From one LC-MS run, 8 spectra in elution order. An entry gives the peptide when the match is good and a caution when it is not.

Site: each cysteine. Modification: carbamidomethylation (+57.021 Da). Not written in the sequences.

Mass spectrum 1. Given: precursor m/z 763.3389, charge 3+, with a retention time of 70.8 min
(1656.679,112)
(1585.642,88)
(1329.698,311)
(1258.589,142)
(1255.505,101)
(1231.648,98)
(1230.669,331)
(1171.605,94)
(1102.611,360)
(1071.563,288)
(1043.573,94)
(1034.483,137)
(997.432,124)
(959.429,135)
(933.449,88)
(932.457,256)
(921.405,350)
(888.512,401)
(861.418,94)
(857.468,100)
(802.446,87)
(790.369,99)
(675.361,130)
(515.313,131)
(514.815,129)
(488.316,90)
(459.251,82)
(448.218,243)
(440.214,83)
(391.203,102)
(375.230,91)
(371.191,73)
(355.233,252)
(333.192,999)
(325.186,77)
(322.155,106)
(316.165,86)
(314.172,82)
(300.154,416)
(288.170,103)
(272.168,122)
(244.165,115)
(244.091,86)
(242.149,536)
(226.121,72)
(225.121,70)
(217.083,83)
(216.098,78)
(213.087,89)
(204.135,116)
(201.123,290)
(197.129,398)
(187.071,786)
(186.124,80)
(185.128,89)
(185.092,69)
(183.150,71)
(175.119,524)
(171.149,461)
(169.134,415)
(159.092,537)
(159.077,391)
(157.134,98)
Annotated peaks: 333.192 [y(2)] | 448.218 [y(3)] | 790.369 [y(6)] | 921.405 [y(7)] | 1034.483 [y(8)] | 1258.589 [y(10)] | 959.429 [y(16)++] | 187.071 [b(2)] | 300.154 [b(3)] | 371.191 [b(4)] | 316.165 [y(2)-NH3] | 216.098 [y(3)-NH3++] | 159.077 [a(2)] | 314.172 [internal-ELA] | 159.092 [immonium W]
Leading candidate: GELATDNEEASHLMDNLDWK
Confidence in the match: probable
Precursor error: -5.0 ppm | Cleavages seen: 9 of 19 | Source protein: Dienelactone hydrolase domain-containing protein (DPMN_183205, A0A9D4DHS5) | Observed mass: 2286.995 Da

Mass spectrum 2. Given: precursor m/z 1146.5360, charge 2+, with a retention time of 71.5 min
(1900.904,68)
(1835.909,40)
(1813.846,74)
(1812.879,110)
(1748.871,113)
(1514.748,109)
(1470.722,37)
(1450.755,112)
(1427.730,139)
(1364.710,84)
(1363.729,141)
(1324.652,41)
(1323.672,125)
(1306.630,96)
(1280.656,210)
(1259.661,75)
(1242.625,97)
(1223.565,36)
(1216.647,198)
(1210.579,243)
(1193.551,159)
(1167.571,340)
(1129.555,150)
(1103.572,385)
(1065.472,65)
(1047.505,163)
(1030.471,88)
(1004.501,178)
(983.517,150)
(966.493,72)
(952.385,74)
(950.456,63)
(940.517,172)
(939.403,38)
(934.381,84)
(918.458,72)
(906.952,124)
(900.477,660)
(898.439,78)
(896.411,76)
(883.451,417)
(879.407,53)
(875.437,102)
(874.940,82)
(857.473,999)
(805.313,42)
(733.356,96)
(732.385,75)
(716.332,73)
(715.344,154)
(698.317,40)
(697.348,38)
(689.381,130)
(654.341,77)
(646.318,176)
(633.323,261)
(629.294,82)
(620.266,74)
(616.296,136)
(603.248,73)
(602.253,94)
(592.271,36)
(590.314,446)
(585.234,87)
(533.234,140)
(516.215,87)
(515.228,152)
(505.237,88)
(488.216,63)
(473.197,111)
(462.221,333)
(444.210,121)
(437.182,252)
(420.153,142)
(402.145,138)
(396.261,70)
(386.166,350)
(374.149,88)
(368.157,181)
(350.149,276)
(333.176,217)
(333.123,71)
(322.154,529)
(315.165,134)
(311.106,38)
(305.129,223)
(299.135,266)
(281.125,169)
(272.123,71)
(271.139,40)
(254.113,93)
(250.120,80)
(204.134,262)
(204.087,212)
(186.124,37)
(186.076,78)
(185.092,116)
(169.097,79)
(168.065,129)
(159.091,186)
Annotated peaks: no ion series assigned
Leading candidate: unknown
Observed mass: 2291.057 Da

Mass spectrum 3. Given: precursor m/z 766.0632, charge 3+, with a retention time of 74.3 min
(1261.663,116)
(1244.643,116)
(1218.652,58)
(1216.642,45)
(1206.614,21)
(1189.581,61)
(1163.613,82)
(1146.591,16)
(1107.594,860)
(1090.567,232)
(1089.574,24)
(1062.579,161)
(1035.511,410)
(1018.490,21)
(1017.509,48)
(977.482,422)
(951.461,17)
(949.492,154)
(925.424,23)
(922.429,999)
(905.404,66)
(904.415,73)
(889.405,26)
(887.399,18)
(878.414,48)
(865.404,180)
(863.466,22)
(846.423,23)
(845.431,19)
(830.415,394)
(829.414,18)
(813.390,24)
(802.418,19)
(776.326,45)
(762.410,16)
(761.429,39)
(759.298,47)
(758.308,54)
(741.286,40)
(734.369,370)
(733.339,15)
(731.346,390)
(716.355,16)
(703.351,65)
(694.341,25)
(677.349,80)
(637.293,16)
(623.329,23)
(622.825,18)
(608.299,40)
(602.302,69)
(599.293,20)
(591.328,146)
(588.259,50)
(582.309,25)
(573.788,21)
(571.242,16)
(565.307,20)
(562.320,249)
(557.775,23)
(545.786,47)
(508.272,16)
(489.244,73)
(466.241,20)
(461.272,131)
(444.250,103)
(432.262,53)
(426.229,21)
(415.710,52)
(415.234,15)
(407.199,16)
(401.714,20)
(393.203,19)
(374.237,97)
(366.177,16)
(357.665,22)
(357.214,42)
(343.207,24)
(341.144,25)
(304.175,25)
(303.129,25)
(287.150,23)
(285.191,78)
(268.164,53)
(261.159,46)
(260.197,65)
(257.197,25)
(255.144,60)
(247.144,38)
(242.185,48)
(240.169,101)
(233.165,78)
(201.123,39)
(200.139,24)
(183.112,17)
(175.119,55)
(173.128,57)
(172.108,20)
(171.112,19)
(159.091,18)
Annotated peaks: no ion series assigned
Leading candidate: no confident match
Observed mass: 2295.168 Da

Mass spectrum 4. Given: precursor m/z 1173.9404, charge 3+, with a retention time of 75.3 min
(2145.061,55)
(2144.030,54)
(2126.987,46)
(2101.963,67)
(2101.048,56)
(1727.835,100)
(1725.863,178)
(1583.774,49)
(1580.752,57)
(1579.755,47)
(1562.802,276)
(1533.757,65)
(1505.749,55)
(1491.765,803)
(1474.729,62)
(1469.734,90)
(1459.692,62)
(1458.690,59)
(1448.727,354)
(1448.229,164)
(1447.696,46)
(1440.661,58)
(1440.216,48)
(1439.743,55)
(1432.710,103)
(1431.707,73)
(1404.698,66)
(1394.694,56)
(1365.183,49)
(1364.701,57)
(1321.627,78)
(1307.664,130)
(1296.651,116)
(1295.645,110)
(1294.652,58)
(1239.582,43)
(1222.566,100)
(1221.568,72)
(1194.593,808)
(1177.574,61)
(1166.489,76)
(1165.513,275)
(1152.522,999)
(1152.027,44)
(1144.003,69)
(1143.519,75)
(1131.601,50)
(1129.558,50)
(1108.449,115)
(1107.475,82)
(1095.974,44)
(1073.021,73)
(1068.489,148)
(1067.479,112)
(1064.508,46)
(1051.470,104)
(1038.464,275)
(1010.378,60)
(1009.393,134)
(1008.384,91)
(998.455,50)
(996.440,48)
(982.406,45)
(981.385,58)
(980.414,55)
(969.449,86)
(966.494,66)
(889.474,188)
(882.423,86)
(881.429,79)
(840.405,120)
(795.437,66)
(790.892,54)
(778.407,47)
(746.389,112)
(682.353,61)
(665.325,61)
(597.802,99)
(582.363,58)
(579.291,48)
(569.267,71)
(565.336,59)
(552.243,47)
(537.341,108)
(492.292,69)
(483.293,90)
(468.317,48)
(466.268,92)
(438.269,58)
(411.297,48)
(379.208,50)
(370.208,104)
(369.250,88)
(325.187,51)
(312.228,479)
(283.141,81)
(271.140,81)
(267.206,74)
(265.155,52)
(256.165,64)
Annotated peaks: 579.291 [y(5)] | 840.405 [y(7)] | 969.449 [y(8)] | 1194.593 [y(10)] | 597.802 [y(10)++] | 1491.765 [y(13)] | 746.389 [y(13)++] | 1562.802 [y(14)] | 1725.863 [y(15)] | 2144.030 [y(18)] | 1469.734 [y(26)++] | 312.228 [b(3)] | 411.297 [b(4)] | 468.317 [b(5)] | 582.363 [b(6)] | 1177.574 [y(10)-NH3] | 1474.729 [y(13)-NH3] | 2126.987 [y(18)-NH3] | 565.336 [b(6)-NH3] | 889.474 [b(17)-NH3++] | 256.165 [internal-VVG] | 271.140 [internal-VGN] | 283.141 [internal-NPA] | 369.250 [internal-IVVG] | 370.208 [internal-VVGN] | 569.267 [internal-PANTNA]
Leading candidate: VIVVGNPANTNALICSK(carb)YAPSIPKENFTAMTR
Confidence in the match: outside chance
Observed mass: 3518.799 Da

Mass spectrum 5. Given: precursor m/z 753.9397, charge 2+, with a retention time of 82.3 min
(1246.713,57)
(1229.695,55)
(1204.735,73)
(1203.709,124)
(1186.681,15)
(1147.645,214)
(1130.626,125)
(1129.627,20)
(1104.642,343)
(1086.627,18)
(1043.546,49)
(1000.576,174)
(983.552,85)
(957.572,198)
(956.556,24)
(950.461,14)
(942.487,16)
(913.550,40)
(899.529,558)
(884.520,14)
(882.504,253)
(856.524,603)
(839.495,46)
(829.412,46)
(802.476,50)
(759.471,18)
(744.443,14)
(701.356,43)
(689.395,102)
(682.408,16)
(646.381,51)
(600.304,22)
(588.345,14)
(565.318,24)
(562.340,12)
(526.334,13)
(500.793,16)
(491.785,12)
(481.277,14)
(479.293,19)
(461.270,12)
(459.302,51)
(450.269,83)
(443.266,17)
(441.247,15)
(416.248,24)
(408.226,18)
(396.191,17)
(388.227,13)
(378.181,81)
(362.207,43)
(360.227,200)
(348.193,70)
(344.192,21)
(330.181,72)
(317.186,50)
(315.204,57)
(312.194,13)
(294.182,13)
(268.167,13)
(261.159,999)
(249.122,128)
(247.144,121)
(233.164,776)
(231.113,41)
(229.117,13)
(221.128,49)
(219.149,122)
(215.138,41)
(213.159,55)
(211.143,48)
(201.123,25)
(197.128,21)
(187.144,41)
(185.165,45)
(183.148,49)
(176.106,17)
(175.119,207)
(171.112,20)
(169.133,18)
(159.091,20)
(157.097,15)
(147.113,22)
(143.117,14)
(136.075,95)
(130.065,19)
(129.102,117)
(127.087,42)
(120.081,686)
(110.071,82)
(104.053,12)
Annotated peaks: 175.119 [y(1)] | 459.302 [y(3)] | 588.345 [y(4)] | 689.395 [y(5)] | 802.476 [y(6)] | 899.529 [y(7)] | 450.269 [y(7)++] | 1000.576 [y(8)] | 500.793 [y(8)++] | 1147.645 [y(9)] | 1246.713 [y(10)] | 261.159 [b(2)] | 360.227 [b(3)] | 882.504 [y(7)-NH3] | 983.552 [y(8)-NH3] | 491.785 [y(8)-H2O++] | 1129.627 [y(9)-H2O] | 1130.626 [y(9)-NH3] | 565.318 [y(9)-H2O++] | 1229.695 [y(10)-NH3] | 233.164 [a(2)] | 183.148 [internal-PL-CO] | 185.165 [internal-LV-CO] | 187.144 [internal-LT-CO] | 197.128 [internal-LT-H2O] | 211.143 [internal-PL] | 213.159 [internal-LV] | 215.138 [internal-LT] | 219.149 [internal-VF-CO] | 221.128 [internal-FT-CO] | 231.113 [internal-FT-H2O] | 247.144 [internal-VF] | 249.122 [internal-FT] | 294.182 [internal-TPL-H2O] | 312.194 [internal-TPL] | 330.181 [internal-VFT-H2O] | 348.193 [internal-VFT] | 120.081 [immonium F]
Leading candidate: FLVFTPLTELK(carb)R
Confidence in the match: probable
Precursor error: +2.8 ppm | Cleavages seen: 9 of 11 | Source protein: ATP-dependent 6-phosphofructokinase (DPMN_022614, A0A9D4NMT4) | Observed mass: 1505.865 Da

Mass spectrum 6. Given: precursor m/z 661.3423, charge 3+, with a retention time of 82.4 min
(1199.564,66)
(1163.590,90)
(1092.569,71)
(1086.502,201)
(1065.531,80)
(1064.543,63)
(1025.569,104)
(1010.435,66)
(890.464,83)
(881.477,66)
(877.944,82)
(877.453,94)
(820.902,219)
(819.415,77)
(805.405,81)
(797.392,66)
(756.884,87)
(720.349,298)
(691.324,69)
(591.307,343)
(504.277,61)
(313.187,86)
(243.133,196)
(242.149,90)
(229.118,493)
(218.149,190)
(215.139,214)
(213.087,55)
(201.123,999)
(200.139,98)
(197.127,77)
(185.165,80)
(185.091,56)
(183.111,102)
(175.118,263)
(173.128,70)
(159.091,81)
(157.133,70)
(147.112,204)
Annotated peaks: 147.112 [y(1)] | 218.149 [y(2)] | 504.277 [y(5)] | 591.307 [y(6)] | 720.349 [y(7)] | 819.415 [y(8)] | 890.464 [y(9)] | 1064.543 [y(11)] | 820.902 [y(16)++] | 877.453 [y(17)++] | 229.118 [b(2)] | 805.405 [b(7)] | 1092.569 [b(10)] | 1163.590 [b(11)] | 200.139 [y(2)-H2O] | 201.123 [a(2)] | 242.149 [internal-LQ] | 313.187 [internal-LQA]
Leading candidate: DLLELQALSSAVESTGQAK and a sodium ion in place of a proton (+21.982 Da), position not fixed by the fragments
Confidence in the match: probable
Source protein: Major vault protein (DPMN_006608, A0A9D4MVN2) | Observed mass: 1981.005 Da

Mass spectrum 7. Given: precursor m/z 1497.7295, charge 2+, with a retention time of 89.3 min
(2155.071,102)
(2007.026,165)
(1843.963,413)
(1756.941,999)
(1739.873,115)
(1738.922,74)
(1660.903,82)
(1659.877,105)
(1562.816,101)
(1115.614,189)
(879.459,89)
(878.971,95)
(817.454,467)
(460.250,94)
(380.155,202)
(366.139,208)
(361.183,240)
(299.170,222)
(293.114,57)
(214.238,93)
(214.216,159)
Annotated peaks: 361.183 [y(3)] | 460.250 [y(4)] | 817.454 [y(7)] | 1115.614 [y(10)] | 1562.816 [y(14)] | 1659.877 [y(15)] | 1756.941 [y(16)] | 878.971 [y(16)++] | 1843.963 [y(17)] | 2007.026 [y(18)] | 299.170 [b(3)] | 1738.922 [y(16)-H2O]
Leading candidate: NALYFACFYSPPGNYIGQLPFIVGER with an M+1 precursor
Confidence in the match: favoured
Could also be: N(deam)ALYFACFYSPPGNYIGQLPFIVGER (outside chance)
The 1 Da shift has two readings: isotope or deamidation.
Source protein: SCP domain-containing protein (DPMN_187403, A0A9D4DN97) | Observed mass: 2993.444 Da (M+1 peak)

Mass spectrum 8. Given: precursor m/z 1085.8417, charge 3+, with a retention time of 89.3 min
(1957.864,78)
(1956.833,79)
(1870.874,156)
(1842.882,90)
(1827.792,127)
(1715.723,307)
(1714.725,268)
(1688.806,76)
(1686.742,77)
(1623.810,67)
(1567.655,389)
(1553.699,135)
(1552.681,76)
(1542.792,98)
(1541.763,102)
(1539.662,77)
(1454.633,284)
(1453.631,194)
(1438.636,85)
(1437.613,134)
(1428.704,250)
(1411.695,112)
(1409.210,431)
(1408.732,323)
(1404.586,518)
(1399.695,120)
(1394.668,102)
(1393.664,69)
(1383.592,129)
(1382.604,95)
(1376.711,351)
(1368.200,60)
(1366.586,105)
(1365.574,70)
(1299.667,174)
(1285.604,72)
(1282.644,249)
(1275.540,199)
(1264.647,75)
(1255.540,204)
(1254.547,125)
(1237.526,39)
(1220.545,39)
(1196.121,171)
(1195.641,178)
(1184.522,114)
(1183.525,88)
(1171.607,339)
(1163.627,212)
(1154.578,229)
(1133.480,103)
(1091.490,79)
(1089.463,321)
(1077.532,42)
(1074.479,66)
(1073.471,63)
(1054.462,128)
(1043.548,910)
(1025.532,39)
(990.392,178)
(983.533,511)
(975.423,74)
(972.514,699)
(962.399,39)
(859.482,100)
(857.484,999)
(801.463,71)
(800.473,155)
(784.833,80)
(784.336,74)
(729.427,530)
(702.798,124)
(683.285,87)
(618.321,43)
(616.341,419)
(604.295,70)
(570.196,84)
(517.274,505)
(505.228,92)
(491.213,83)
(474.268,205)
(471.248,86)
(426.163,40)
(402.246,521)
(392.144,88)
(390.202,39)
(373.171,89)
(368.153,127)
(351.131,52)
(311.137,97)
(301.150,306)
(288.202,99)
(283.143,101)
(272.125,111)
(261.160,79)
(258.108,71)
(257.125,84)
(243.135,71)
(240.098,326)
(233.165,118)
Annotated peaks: 288.202 [y(2)] | 402.246 [y(3)] | 517.274 [y(4)] | 616.341 [y(5)] | 729.427 [y(6)] | 800.473 [y(7)] | 857.484 [y(8)] | 972.514 [y(9)] | 1043.548 [y(10)] | 1171.607 [y(11)] | 1299.667 [y(12)] | 1428.704 [y(13)] | 272.125 [b(3)] | 373.171 [b(4)] | 990.392 [b(8)] | 1089.463 [b(9)] | 1275.540 [b(10)] | 1404.586 [b(11)] | 702.798 [b(11)++] | 1567.655 [b(12)] | 784.336 [b(12)++] | 1714.725 [b(13)] | 1827.792 [b(14)] | 1956.833 [b(15)] | 1025.532 [y(10)-H2O] | 1154.578 [y(11)-NH3] | 1282.644 [y(12)-NH3] | 1411.695 [y(13)-NH3] | 1133.480 [b(18)-H2O++] | 1255.540 [b(21)-NH3++] | 962.399 [a(8)] | 1539.662 [a(12)] | 233.165 [internal-FI-CO] | 240.098 [internal-EQ-H2O] | 243.135 [internal-IE] | 257.125 [internal-QQ] | 258.108 [internal-EQ] | 261.160 [internal-FI] | 283.143 [internal-YF-CO] | 311.137 [internal-YF] | 390.202 [internal-FIE] | 784.833 [b(12)++ isotope] | 1715.723 [b(13) isotope]
Leading candidate: DGVTW(ox)YDHVWEYFIEQQADGALVDNLR
Confidence in the match: uncertain
Could also be: DGVTWYDH(ox)VWEYFIEQQADGALVDNLR (outside chance)
These differ only in where the modification sits.
Observed mass: 3254.503 Da

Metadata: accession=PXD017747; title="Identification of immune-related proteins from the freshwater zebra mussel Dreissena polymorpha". The material is from Dreissena polymorpha. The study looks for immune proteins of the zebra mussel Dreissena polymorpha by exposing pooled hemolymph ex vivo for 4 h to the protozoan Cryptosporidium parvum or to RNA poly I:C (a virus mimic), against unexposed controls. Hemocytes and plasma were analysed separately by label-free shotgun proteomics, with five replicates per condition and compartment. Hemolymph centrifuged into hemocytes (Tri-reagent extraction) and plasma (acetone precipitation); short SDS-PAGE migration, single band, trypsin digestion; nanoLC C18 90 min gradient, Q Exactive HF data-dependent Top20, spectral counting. For digestion, trypsin was used. For these measurements the instrument was Q Exactive HF.